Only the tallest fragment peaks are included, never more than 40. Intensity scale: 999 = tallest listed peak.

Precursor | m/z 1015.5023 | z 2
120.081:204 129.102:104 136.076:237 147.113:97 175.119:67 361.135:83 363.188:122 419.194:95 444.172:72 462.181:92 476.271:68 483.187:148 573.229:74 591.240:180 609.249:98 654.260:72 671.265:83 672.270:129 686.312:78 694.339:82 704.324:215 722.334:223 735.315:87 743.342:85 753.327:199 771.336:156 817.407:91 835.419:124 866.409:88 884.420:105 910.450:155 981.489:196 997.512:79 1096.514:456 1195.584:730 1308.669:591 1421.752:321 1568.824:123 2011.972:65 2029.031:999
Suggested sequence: TGSDTFLIVDAGETFISEK
Confidence: 0.99
Could also be: n/a
Chemical formula: C90H140N20O33
Theoretical neutral mass: 2028.9892 Da
Share of listed intensity explained: 61%
Backbone bonds with an ion: 11 of 18
Neutral mass: 2028.990 Da
Residues the ladder does not order: T1-D4, G12-F15, S17-E18
Ions assigned:
  1195.58 y11
  1308.67 y12
  1096.51 y10
  1421.75 y13
  722.33 b7
  704.32 b7-H2O
  120.08 imm. F
  981.49 y9
  591.24 b6-H2O
  910.45 y8
  835.42 b8
  1568.82 y14
  363.19 y3
  129.10 y1-H2O
  609.25 b6
  147.11 y1
  462.18 b5
  817.41 b8-H2O
  361.14 b4
  694.34 a7
  444.17 b5-H2O
  476.27 y4

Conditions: Organism(s): Nicotiana benthamiana. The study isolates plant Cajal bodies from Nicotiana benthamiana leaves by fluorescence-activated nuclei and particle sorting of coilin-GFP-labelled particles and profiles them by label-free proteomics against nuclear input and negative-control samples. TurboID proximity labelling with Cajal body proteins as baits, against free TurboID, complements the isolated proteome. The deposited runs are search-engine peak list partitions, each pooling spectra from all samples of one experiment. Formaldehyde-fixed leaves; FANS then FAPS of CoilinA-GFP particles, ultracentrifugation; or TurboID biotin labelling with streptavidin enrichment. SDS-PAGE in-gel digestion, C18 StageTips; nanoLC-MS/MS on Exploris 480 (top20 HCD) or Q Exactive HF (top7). Conditions of this sample: material: leaf nuclear fractions and isolated Cajal bodies; extract: fluorescence-activated sorted nuclei and particles, crosslink reversed; method: label-free, Orbitrap Exploris 480, top20 HCD; pooled peak list. The proteins had been digested by trypsin. Multiply charged fragments may be listed at their singly charged m/z, since the data were charge-deconvoluted.